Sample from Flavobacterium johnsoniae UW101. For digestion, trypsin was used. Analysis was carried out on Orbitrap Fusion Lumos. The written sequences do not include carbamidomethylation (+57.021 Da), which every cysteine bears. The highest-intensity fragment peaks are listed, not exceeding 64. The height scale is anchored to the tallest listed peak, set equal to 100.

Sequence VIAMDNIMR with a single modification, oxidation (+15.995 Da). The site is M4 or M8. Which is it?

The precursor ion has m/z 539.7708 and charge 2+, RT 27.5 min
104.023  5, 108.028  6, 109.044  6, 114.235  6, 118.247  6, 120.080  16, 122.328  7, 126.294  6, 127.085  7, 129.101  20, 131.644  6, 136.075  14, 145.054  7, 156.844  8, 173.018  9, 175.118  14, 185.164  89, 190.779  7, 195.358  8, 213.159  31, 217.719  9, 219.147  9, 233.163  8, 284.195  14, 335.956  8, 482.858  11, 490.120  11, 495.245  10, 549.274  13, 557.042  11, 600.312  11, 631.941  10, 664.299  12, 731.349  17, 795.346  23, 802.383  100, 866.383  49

Modification site M8, peptide VIAMDNIM[Oxidation]R. Checked against y4 at 549.274 and y5 at 664.299: M8 fits, no fit for M4.

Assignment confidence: 0.99
Labelled peaks: y1 175.118, a2 185.164, b2 213.159, b3 284.195, y4 549.274, y5 664.299, y6-CH4SO 731.349, y6 795.346, y7-CH4SO 802.383, y7 866.383